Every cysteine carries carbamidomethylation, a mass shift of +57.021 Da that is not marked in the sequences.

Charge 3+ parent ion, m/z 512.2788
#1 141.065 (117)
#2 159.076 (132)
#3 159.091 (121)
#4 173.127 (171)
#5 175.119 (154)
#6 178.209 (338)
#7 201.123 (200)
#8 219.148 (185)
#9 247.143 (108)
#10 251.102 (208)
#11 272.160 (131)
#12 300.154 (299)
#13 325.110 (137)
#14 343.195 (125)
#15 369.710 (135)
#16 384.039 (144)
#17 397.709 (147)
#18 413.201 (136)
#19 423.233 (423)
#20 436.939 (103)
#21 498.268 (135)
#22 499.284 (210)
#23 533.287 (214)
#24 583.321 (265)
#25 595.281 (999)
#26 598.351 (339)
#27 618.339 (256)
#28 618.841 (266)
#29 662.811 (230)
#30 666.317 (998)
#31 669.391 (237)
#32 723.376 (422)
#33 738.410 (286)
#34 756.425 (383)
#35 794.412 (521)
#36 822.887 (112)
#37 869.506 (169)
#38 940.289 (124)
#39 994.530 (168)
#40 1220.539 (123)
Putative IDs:
#1 KADLAVASLAGDTFR (prob. 99%)
Chemical formula: C67H111N19O22 | Precursor error: -0.3 ppm | Explained intensity: 55% | Cleavages seen: 8 of 14 | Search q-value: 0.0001 | Precursor neutral mass: 1533.815 Da | Order not shown by the fragments: K1-A5, G11-D12, T13-F14
Peak identities: 141.065 internal AS-H2O, 159.076 internal AS, 173.127 internal SL-CO, 175.119 y1, 201.123 internal SL, 272.160 internal ASL, 300.154 internal ADL, 343.195 internal ASLA, 369.710 b8-H2O^2, 423.233 y3, 499.284 b5, 595.281 y5, 598.351 b6, 666.317 y6, 669.391 b7, 738.410 b8-H2O, 756.425 b8, 869.506 b9

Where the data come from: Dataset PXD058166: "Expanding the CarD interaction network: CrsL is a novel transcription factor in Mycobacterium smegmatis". The sample analysed here came from Mycolicibacterium smegmatis. Recorded for this sample: material: cells; genotype: ApeB-FLAG; treatment: anhydrotetracycline induction; dose: 10 ng/mL anhydrotetracycline; time: stationary phase (24 h); medium: Middlebrook 7H9 with 0.2% glycerol and 0.05% Tween 80; extract: anti-FLAG immunoprecipitation eluate. The proteins were cleaved with trypsin. Mass spectrometer: Orbitrap Fusion Lumos. Fragmentation method: HCD.